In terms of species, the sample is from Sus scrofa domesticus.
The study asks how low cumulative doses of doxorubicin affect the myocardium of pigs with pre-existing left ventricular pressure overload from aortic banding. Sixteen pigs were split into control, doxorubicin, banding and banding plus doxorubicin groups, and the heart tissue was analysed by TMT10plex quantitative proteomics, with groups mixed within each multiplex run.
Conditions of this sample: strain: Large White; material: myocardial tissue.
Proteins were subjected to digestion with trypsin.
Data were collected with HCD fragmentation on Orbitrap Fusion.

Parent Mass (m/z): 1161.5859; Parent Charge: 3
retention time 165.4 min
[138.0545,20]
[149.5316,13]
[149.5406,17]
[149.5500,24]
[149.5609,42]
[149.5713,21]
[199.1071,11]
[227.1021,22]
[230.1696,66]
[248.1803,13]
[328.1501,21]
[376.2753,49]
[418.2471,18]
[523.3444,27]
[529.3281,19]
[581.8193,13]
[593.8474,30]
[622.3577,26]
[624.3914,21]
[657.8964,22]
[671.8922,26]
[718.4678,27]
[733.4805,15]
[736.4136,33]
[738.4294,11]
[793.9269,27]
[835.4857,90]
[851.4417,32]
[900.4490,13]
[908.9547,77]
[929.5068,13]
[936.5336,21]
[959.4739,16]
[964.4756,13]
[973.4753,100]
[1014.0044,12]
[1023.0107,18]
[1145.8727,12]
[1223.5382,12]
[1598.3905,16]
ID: [TMT6plex]-MK[TMT6plex]PIEEGVEDDDEVFEPETPNTFK[TMT6plex] 0.99
Modified residues: a TMT 6/10/11-plex tag on the N-terminus, a TMT 6/10/11-plex tag on K2 and a TMT 6/10/11-plex tag on K24; Error: -1.7 ppm; Share of listed intensity explained: 76%; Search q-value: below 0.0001; Residues the ladder does not order: M1-K2, P3-E5, F15-E16, P17-E18
Peak annotations: 973.4753 -> b13++ | 835.4857 -> y5+ | 908.9547 -> b12++ | 230.1696 -> cleaved tag | 376.2753 -> y1+ | 736.4136 -> b9++ | 851.4417 -> b11++ | 593.8474 -> b6++ | 793.9269 -> b10++ | 718.4678 -> b2+ | 523.3444 -> y2+ | 622.3577 -> b7++ | 671.8922 -> b8++ | 227.1021 -> internal EP | 936.5336 -> y6+ | 328.1501 -> internal PET | 624.3914 -> y3+ | 529.3281 -> b5++ | 1023.0107 -> b14++ | 418.2471 -> y5++ | 581.8193 -> y8++ | 964.4756 -> b13-H2O++ | 900.4490 -> b12-NH3++ | 1014.0044 -> b14-H2O++ | 738.4294 -> y4+ | 199.1071 -> internal TP